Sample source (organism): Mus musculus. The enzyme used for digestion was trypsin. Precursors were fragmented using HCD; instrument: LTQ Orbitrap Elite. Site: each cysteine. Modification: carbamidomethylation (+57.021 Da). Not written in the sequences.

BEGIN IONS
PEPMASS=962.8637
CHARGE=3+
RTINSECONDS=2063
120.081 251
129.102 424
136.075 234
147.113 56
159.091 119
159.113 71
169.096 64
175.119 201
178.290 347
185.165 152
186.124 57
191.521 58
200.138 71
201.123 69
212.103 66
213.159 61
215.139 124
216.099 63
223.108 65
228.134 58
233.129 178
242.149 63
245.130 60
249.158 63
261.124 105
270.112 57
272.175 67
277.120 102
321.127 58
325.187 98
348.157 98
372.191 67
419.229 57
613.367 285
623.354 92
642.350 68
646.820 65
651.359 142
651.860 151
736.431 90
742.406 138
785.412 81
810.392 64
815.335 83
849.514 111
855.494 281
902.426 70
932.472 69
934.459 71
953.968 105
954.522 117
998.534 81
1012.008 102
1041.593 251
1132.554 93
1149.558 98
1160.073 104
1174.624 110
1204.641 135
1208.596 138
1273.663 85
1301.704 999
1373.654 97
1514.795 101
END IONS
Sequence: VLKNNIDSIFEVGGVPYSVLEPVLER - 0.90
Modified residues: none
Monoisotopic mass: 2885.5539 Da
Share of listed intensity explained: 49%
Cleavages seen: 10 of 25
Source protein: Elongin-A (Eloa, Q8CB77)
Location: 557-582
Order not fixed by the main ion series: V1-L2, K3-E11, G13-V15, S18-V19, P22-E25
Annotation:
* 120.081 = immonium F
* 136.075 = immonium Y
* 175.119 = y(1)
* 185.165 = a(2)
* 200.138 = int NI-CO
* 201.123 = int SI
* 213.159 = b(2)
* 228.134 = int NI
* 233.129 = int PY-CO
* 261.124 = int PY
* 613.367 = y(5)
* 642.350 = y(11)-H2O++
* 651.359 = y(11)++
* 651.860 = y(11)++ isotope
* 742.406 = y(6)
* 855.494 = y(7)
* 1041.593 = y(9)
* 1204.641 = y(10)
* 1273.663 = b(11)
* 1301.704 = y(11)
* 1514.795 = y(14)